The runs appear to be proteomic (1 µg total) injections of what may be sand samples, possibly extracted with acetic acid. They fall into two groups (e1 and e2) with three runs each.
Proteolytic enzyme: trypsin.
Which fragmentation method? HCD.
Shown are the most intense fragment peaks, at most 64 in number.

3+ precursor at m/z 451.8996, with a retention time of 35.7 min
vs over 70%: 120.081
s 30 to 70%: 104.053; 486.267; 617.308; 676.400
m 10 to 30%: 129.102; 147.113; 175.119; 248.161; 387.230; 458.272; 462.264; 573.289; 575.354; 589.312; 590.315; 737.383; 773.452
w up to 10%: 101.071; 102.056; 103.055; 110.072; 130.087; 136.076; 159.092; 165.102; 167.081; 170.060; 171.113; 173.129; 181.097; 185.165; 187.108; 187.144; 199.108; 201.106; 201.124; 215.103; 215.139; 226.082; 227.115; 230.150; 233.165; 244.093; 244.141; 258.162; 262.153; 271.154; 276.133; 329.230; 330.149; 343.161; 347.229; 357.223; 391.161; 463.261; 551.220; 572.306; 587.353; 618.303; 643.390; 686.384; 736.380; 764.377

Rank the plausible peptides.
* SRLEMFQDVTK - firm

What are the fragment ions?
120.081 → imm(F)
486.267 → b4+
104.053 → imm(M)
617.308 → b5+
248.161 → y2+
147.113 → y1+
129.102 → y1-H2O+
590.315 → y5+
573.289 → y5-NH3+
458.272 → a4+
737.383 → y6+
589.312 → a5+
130.087 → y1-NH3+
227.115 → b2-NH3+
244.141 → b2+
102.056 → imm(E)
101.071 → imm(Q)
347.229 → y3+
244.093 → internal-QD
736.380 → a6+
764.377 → b6+
187.108 → internal-DV-CO
230.150 → y2-H2O+
357.223 → b3+
572.306 → y5-H2O+
201.124 → internal-VT
391.161 → internal-FQD
173.129 → internal-VT-CO
276.133 → internal-FQ
343.161 → internal-QDV
215.103 → internal-DV
329.230 → a3+
Likely co-fragmented peptide: MPTISSIR, charge 2, m/z 452.75; its peaks: y1+ 175.119, b3+ 330.149, y4+ 462.264, y5+ 575.354, y6+ 676.400, y7+ 773.452